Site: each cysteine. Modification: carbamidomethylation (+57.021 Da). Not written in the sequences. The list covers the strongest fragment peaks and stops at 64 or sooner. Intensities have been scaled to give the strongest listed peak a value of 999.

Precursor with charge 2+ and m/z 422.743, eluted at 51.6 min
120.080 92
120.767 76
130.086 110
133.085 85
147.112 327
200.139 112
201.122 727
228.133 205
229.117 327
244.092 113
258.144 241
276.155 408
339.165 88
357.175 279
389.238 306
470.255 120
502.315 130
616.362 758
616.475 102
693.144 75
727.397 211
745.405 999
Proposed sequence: VENLELK, possible; alternatively VENLEIK, possible
I/L variants: identical fragment masses.
Precursor neutral mass: 843.471 Da
Fragment ions, taking the likeliest candidate:
147.112 → y1
389.238 → y3
616.362 → y5
745.405 → y6
229.117 → b2
130.086 → y1-NH3
727.397 → y6-H2O
201.122 → a2
200.139 → int(NL-CO)
228.133 → int(NL)
244.092 → int(EN)
339.165 → int(ENL-H2O)
357.175 → int(ENL)
470.255 → int(NLEL)

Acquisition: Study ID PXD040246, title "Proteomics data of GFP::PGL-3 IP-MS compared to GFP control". Sample organism: Caenorhabditis elegans. Conditions of this sample: material: embryos; treatment: heat stress (26 °C); extract: GFP-Trap immunoprecipitation. Protease for the digest: trypsin. MS2 spectra: HCD, acquired on Orbitrap Exploris 480.